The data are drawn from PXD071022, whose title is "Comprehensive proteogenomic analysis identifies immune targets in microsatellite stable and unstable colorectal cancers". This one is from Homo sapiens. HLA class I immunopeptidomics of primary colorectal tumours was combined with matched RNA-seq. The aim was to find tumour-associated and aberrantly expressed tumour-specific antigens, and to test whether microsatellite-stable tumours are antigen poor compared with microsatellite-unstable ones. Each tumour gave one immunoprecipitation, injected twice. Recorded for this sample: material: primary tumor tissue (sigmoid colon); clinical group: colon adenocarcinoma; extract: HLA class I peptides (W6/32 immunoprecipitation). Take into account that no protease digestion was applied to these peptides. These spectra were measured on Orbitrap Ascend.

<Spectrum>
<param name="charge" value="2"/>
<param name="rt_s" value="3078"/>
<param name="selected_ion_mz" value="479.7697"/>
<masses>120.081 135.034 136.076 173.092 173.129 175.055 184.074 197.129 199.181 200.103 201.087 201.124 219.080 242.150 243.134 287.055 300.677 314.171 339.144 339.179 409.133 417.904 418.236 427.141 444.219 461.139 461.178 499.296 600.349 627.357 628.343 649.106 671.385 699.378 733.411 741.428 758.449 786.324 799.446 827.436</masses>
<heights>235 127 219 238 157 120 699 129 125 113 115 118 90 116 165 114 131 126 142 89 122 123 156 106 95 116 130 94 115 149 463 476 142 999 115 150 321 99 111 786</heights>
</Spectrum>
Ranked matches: {"AESRALAQL": "firm"}
Molecular formula: C40H71N13O14
Theoretical neutral mass: 957.5243 Da
Mass error: +0.5 ppm
Explained intensity: 49%
Source protein: Nicotinate phosphoribosyltransferase (NAPRT, Q6XQN6)
Position in protein: 491-499
Observed mass: 957.525 Da
Order not fixed by the main ion series: A1-E2, S3-R4, A5-L6
Assigned peaks:
* 173.092 = a2
* 200.103 = int AQ
* 201.087 = b2
* 242.150 = y2-18
* 243.134 = y2-17
* 314.171 = y3-17
* 444.219 = b4
* 600.349 = a6
* 628.343 = b6
* 671.385 = a7
* 699.378 = b7
* 741.428 = y7-17
* 758.449 = y7
* 799.446 = a8
* 827.436 = b8